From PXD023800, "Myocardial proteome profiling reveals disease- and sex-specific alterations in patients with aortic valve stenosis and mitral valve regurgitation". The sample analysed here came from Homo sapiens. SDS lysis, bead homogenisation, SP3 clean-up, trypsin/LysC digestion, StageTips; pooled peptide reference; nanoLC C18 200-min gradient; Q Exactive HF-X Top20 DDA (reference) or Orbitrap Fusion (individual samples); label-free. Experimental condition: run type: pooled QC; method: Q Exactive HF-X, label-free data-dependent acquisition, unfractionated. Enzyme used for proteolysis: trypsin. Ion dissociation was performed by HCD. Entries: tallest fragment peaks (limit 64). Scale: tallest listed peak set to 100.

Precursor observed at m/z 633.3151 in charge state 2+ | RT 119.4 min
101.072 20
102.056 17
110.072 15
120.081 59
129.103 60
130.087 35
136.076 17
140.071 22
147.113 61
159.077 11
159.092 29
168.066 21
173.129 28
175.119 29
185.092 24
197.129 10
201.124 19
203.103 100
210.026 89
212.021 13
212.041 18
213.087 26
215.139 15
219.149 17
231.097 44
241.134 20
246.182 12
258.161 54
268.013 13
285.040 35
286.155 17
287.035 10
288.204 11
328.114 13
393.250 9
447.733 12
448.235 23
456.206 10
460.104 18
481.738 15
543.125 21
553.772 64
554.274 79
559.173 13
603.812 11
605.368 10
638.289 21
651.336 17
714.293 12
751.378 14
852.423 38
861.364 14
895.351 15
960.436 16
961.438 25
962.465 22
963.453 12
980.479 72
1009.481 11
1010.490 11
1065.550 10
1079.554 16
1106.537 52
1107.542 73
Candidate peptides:
1. WVQTLW(+3.99)SGER	0.75
2. another sequence or form	0.25
Measured neutral mass: 1264.616 Da
Matched peaks: 980.479 is y8, 258.161 is a2, 852.423 is y7, 175.119 is y1, 159.092 is imm(W), 962.465 is b8, 638.289 is y5, 101.072 is imm(Q), 286.155 is b2, 102.056 is imm(E), 1079.554 is y9, 481.738 is y8-H2O^2, 751.378 is y6, 963.453 is y8-NH3